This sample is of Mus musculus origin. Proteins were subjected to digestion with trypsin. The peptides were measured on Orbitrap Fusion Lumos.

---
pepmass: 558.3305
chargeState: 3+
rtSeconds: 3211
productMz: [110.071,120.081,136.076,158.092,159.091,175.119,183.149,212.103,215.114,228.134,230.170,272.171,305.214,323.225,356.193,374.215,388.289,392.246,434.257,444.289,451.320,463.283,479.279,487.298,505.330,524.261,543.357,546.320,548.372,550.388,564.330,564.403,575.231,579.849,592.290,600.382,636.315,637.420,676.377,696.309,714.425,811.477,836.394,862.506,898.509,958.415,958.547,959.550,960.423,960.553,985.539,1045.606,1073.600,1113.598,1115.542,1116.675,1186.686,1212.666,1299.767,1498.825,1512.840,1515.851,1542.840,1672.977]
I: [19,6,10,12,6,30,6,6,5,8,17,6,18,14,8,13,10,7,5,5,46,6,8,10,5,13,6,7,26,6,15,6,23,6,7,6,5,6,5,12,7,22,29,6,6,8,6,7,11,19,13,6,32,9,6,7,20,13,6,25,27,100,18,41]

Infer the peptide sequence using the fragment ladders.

The precursor is at m/z 558.3305, its charge is 3+, and its neutral mass is 1671.970 Da.

y ladder (C-terminus first), start = water + proton (19.018):
y1 175.119: +156.101 = R
y? 374.215: +199.096 = a gap that may be A + Q (this step gives no order)
y? 487.298: +113.083 = L/I
y? 600.382: +113.084 = L/I
y? 714.425: +114.043 = N
y? 811.477: +97.052 = P
y? 898.509: +87.032 = S
y? 985.539: +87.030 = S
y? 1113.598: +128.059 = Q
y? 1212.666: +99.068 = V
Final y -> MH+: 460.31 = R with the terminal +304.21

Reading from the N-terminal end, the b series starts at a proton (1.007):
b? 862.506: +861.499 = a gap that this step does not resolve
b? 959.550: +97.044 = P
b? 1073.600: +114.050 = N
b? 1186.686: +113.086 = L/I
b? 1299.767: +113.081 = L/I

Combined: [+304.2071]-RVQSSPNLL[199.096]R. These steps give only the mass of each gap. Each L may be isoleucine.

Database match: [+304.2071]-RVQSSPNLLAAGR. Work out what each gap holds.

199.096: AAG, 199.096 by calculation
Whole peptide: calculated 1671.970 Da, measured 1671.970.

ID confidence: 0.99
Explained peaks: y1-NH3 158.092, y1 175.119, y2-NH3 215.114, cleaved tag 305.214, y4 374.215, y5 487.298, b2-NH3 543.357, y6 600.382, y7 714.425, y8 811.477, b5 862.506, y9 898.509, b6 959.550, y10 985.539, a7 1045.606, b7 1073.600, y11 1113.598, b8 1186.686, y12 1212.666, b9 1299.767, precursor 1672.977